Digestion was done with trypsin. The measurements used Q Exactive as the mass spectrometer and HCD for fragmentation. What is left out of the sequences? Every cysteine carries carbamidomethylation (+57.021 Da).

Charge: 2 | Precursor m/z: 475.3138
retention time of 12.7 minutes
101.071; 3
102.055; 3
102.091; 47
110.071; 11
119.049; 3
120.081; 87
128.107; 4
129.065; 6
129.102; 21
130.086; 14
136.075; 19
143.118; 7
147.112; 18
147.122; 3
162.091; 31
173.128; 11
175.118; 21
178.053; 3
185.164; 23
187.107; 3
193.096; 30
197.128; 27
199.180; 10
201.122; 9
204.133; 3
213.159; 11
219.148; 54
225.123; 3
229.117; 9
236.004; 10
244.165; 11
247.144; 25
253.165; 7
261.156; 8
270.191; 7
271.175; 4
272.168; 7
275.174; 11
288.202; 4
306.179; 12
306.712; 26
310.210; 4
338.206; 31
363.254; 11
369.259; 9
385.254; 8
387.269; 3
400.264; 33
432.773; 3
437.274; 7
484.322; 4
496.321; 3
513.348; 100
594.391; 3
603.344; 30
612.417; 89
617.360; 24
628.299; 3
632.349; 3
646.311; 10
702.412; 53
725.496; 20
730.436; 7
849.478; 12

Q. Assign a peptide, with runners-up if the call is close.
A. [-17.0265]-QIIVIRPK
Match confidence: 0.99

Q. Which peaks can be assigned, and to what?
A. y1 (147.112); y2 (244.165); y3 (400.264); y4 (513.348); y5 (612.417); y5²⁺ (306.712); y6 (725.496); y6²⁺ (363.254); b2 (225.123); b3 (338.206); b4 (437.274); y1-H2O (129.102); y1-NH3 (130.086); y4-NH3 (496.321); a2 (197.128); a3 (310.210); internal VIR (369.259); imm(Q) (101.071)

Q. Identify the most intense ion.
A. m/z 513.348 is labelled y4, which refers to the last 4 residues (IRPK), charge 1+.

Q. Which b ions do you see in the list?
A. b2, b3 and b4.

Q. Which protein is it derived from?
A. U3 snoRNP protein (nol6, Q54EN2, Dictyostelium discoideum), residues 295 to 302.

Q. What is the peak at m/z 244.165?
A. That peak, m/z 244.165, is y2: the last 2 residues (PK), charge 1+.